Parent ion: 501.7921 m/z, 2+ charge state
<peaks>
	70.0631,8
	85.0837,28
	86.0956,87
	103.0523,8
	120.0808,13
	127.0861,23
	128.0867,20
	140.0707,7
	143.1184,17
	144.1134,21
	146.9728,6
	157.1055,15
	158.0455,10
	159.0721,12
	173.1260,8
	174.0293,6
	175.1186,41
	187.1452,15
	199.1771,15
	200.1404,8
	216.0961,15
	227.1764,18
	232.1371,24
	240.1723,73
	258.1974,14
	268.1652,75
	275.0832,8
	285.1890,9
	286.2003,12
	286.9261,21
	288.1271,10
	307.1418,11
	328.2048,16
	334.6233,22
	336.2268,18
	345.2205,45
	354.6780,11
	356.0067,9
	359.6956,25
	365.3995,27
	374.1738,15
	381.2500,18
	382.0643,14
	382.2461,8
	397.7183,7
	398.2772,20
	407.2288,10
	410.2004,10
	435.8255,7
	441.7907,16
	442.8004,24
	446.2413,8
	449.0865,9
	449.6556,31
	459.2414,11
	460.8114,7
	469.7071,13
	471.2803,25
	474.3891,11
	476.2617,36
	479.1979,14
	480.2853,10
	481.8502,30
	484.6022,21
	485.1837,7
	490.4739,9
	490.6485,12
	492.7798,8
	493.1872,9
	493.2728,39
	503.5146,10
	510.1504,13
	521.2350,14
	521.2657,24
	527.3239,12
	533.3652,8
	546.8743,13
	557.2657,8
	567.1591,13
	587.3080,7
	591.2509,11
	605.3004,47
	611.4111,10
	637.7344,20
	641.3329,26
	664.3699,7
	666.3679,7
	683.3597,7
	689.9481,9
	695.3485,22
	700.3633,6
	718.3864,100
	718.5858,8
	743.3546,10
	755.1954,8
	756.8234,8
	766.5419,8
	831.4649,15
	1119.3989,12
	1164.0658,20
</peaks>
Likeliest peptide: K[Carbamyl]LLEMIGR
Conf.: high
Modified residues: carbamylation on K1
Formula: C43H79N13O12S
Monoisotopic mass: 1001.5692 Da
Intensity explained: 39%
Bonds covered: 7 of 7
Annotated peaks: [(86.10, "immonium L/I"), (144.11, "a1"), (157.11, "y1-H2O"), (175.12, "y1"), (232.14, "y2"), (268.17, "b2-NH3"), (285.19, "b2"), (345.22, "y3"), (359.70, "y6^2"), (381.25, "b3-NH3"), (398.28, "b3"), (407.23, "y7-H2O^2"), (459.24, "y4-NH3"), (476.26, "y4"), (492.78, "precursor-H2O^2"), (493.27, "precursor-NH3^2"), (527.32, "b4"), (605.30, "y5"), (641.33, "b5-NH3"), (700.36, "y6-H2O"), (718.39, "y6"), (831.46, "y7")]

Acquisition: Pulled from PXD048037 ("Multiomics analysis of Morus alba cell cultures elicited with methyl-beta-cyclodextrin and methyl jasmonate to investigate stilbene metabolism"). The sample was obtained from Morus alba. Sample conditions: material: suspension culture cells; extract: total protein, phenol extraction, tryptic digest. Proteins were proteolysed with trypsin. Fragment spectra were generated by CID and measured on 6550 iFunnel Q-TOF LC/MS.